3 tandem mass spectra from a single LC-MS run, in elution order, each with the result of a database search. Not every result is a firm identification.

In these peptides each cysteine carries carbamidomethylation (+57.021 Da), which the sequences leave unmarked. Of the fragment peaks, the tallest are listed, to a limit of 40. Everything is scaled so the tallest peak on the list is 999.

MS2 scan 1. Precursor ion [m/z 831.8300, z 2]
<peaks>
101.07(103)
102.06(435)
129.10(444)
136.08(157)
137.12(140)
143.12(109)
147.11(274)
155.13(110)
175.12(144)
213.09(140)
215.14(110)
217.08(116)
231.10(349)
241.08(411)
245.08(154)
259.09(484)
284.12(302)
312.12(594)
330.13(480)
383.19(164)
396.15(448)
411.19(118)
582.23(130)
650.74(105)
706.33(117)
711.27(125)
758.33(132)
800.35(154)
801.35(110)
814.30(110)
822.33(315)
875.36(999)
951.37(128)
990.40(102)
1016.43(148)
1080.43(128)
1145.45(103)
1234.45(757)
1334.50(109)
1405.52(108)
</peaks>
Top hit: EEAVDEDPEEEEDK
Confidence: 90%
Ion assignments:
| m/z | ion |
|---|---|
| 102.06 | a1 |
| 129.10 | y1-H2O |
| 147.11 | y1 |
| 213.09 | DP internal |
| 217.08 | DE-CO internal |
| 231.10 | a2 |
| 241.08 | b2-H2O |
| 245.08 | DE internal |
| 259.09 | b2 |
| 312.12 | b3-H2O |
| 330.13 | b3 |
| 411.19 | b4-H2O |
| 875.36 | y7 |
| 990.40 | y8 |
| 1234.45 | y10 |

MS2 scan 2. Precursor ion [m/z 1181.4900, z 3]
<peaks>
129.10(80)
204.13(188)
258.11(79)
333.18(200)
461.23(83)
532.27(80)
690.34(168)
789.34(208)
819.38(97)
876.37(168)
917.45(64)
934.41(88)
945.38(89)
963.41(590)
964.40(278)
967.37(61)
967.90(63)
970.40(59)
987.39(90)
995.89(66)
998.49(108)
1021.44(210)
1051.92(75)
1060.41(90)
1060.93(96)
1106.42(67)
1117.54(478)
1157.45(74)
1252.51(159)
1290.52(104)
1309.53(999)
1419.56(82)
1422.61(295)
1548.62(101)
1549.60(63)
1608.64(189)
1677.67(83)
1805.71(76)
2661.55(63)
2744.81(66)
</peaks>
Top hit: KEGGGDSSASSPTEEEQEQGEIGACSDEGTAQEGK as its M+1 isotope
Confidence: 45%
Runners-up: KEGGGDSSASSPTEEEQ[Deamidated]EQGEIGACSDEGTAQEGK [30%]; KEGGGDSSASSPTEEEQEQ[Deamidated]GEIGACSDEGTAQEGK [15%]
Ion assignments (first sequence):
| m/z | ion |
|---|---|
| 129.10 | y1-H2O |
| 204.13 | y2 |
| 258.11 | EQ internal |
| 333.18 | y3 |
| 461.23 | y4 |
| 532.27 | y5 |
| 690.34 | y7 |
| 789.34 | b9 |
| 819.38 | y8 |
| 876.37 | b10 |
| 934.41 | y9 |
| 945.38 | b11-H2O |
| 963.41 | b11 |
| 987.39 | b20-NH3²⁺ |
| 995.89 | b20²⁺ |
| 1021.44 | y10 |
| 1051.92 | b21-NH3²⁺ |
| 1060.41 | b21²⁺ |
| 1252.51 | y12 |
| 1290.52 | b14 |
| 1309.53 | y13 |
| 1419.56 | b15 |
| 1422.61 | y14 |
| 1548.62 | b16 |
| 1805.71 | b18 |

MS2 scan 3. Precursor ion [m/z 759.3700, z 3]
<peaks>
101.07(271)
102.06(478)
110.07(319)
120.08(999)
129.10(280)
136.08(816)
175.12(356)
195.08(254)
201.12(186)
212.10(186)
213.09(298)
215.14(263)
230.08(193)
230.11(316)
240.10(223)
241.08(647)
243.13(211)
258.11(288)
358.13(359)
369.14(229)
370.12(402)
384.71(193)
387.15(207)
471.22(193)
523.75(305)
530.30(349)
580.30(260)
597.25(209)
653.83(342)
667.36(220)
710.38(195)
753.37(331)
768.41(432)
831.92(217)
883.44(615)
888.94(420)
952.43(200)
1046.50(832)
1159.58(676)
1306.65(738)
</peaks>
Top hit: QEELNN[Deamidated]QLFLYDTHQNLR
Confidence: 60%
Runners-up: QEELNNQ[Deamidated]LFLYDTHQNLR [30%]; QEELN[Deamidated]NQLFLYDTHQNLR [5%]
Too few site-determining ions to place the modification firmly.
Ion assignments (first sequence):
| m/z | ion |
|---|---|
| 101.07 | a1 |
| 102.06 | immonium E |
| 110.07 | immonium H |
| 120.08 | immonium F |
| 136.08 | immonium Y |
| 175.12 | y1 |
| 215.14 | EL-CO internal |
| 230.08 | NN[Deamidated] internal |
| 230.11 | a2 |
| 240.10 | b2-H2O |
| 241.08 | b2-NH3 |
| 243.13 | EL internal |
| 258.11 | b2 |
| 358.13 | NN[Deamidated]Q internal |
| 369.14 | b3-H2O |
| 370.12 | b3-NH3 |
| 384.71 | y6²⁺ |
| 387.15 | b3 |
| 471.22 | LNN[Deamidated]Q internal |
| 523.75 | y8²⁺ |
| 530.30 | y4 |
| 580.30 | y9²⁺ |
| 597.25 | b5-NH3 |
| 653.83 | y10²⁺ |
| 667.36 | y5 |
| 710.38 | y11²⁺ |
| 753.37 | parent-H2O³⁺ |
| 768.41 | y6 |
| 831.92 | y13²⁺ |
| 883.44 | y7 |
| 888.94 | y14²⁺ |
| 952.43 | b8-H2O |
| 1046.50 | y8 |
| 1159.58 | y9 |
| 1306.65 | y10 |

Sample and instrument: This one is from Homo sapiens. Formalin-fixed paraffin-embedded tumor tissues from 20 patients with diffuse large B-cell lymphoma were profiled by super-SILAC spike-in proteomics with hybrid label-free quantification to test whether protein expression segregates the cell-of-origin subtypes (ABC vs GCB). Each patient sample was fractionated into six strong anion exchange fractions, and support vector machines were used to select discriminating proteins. Sample details: material: formalin-fixed paraffin-embedded tumor tissue; clinical group: diffuse large B-cell lymphoma; mixed: patient tumor and super-SILAC cell line standard; extract: tryptic peptides, strong anion exchange fractionation. Cleavage enzyme: trypsin. Peptide fragmentation: HCD.